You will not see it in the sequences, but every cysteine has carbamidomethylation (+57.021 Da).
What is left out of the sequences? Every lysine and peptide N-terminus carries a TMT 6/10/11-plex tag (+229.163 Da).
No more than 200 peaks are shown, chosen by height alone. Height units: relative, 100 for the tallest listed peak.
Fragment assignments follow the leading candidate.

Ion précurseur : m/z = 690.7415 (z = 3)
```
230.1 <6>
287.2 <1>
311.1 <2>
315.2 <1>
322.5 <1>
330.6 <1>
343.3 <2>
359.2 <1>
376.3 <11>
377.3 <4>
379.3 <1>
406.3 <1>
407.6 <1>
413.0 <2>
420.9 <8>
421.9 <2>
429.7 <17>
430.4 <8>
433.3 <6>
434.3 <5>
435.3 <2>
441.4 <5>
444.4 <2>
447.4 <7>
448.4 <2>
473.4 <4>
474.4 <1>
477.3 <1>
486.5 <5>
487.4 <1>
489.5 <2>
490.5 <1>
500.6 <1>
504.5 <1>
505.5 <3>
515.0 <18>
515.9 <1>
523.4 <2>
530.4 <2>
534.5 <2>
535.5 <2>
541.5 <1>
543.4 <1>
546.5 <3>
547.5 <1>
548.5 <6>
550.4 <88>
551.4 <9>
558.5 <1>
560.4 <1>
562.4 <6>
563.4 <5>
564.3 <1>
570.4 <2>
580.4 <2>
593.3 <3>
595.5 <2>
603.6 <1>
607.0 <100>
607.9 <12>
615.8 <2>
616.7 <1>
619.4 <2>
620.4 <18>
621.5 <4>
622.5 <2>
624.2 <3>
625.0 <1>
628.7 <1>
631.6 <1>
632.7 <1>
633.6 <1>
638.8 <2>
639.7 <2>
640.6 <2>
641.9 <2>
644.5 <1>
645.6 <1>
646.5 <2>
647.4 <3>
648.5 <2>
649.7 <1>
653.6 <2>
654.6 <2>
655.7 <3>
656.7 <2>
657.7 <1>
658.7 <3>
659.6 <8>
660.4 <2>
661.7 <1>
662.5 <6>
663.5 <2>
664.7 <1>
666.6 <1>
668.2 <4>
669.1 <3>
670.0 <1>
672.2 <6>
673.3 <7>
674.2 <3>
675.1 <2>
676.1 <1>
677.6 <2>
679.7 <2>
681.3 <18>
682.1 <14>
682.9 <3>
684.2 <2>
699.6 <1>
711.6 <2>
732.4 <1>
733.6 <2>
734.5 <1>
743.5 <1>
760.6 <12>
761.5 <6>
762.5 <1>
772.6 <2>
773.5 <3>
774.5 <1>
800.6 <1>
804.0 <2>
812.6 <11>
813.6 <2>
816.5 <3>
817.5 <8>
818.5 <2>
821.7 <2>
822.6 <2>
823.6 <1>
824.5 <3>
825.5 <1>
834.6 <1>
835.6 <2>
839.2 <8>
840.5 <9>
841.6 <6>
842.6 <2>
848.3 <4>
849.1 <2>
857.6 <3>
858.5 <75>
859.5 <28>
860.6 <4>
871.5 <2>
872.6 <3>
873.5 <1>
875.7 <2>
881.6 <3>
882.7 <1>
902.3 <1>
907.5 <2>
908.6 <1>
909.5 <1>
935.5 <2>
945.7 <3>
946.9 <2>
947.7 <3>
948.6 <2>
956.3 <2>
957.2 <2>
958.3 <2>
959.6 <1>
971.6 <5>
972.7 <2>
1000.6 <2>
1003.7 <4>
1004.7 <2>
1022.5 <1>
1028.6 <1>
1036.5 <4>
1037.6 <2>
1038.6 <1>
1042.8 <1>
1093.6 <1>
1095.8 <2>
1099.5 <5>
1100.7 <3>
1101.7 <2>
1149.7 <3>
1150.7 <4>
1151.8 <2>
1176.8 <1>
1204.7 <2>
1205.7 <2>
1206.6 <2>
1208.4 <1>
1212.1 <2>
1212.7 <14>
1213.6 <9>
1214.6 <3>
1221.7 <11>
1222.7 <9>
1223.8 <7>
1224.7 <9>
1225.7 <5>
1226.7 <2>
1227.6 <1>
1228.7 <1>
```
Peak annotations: b11²⁺ 607.0, b10²⁺ 550.4, y6 858.5, y6 M+1 859.5, b9²⁺ 515.0, b11 1212.7, y1 376.3, b15²⁺ or y15-H2O²⁺ 812.6, b11 M+1 1213.6, y6-H2O 840.5, b16-H2O²⁺ 839.2, y2 447.4, y4 662.5, y3 548.5, b10 1099.5, y7 971.6, y1 M+1 377.3, b7 824.5, b10 M+1 1100.7, b8 881.6, y7 M+1 972.7, y4 M+1 663.5, y2 M+1 448.4, b7 M+1 825.5, b8 M+1 882.7
Peptide: QAPGAGIGFAIPVNTAK
Conf.: 99%
Alternatives: none
Monoisotopic mass: 2069.2039 Da
Matched intensity: 45%
Cleavages seen: 9 of 16
Residues whose order the peaks leave open: Q1-I7, P12-V13

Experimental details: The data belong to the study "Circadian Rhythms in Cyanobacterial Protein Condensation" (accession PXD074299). Sampled organism(s): Synechococcus elongatus PCC 7942 = FACHB-805. The study asks how the circadian clock controls glycogen metabolism in the cyanobacterium Synechococcus elongatus PCC 7942, focusing on rhythmic condensation of glycogen synthase GlgA. Cells collected at dawn and dusk were separated into insoluble pellet and soluble supernatant fractions, and their proteomes were compared by TMT-labelled quantitative proteomics. The sample: strain: PCC 7942; time: dusk; extract: insoluble pellet fraction. Protein cleavage by trypsin. Measured on Orbitrap Fusion Lumos (CID). Fragment masses are of low resolution, good to about 0.5 m/z.